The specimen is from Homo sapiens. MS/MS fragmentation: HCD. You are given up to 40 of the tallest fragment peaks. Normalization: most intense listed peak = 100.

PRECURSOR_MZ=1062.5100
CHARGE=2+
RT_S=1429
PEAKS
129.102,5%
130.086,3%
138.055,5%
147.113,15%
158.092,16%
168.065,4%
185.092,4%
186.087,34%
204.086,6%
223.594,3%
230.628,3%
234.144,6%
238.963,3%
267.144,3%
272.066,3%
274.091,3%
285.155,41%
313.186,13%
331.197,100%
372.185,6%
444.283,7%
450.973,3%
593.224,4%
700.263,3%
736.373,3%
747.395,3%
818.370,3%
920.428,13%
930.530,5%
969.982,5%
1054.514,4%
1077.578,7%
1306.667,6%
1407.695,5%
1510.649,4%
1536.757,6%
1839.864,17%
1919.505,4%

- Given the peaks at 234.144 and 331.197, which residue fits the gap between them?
  The difference is 97.053, which corresponds to proline (P), residue mass 97.053.

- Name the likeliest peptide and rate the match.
  NAVSSEETNDFKQETLPSK, probability 99%

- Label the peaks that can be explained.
  129.10: y_1-H2O, 130.09: y_1-NH3, 147.11: y_1, 158.09: a_2, 185.09: internal PS, 186.09: b_2, 234.14: y_2, 267.14: b_3-H2O, 285.16: b_3, 313.19: y_3-H2O, 331.20: y_3, 372.19: b_4, 444.28: y_4, 920.43: y_16++, 930.53: y_8, 969.98: y_17++, 1077.58: y_9, 1306.67: y_11, 1407.70: y_12, 1536.76: y_13, 1839.86: y_16

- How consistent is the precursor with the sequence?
  Compared with the calculated m/z (1062.5082), the error amounts to +1.7 ppm.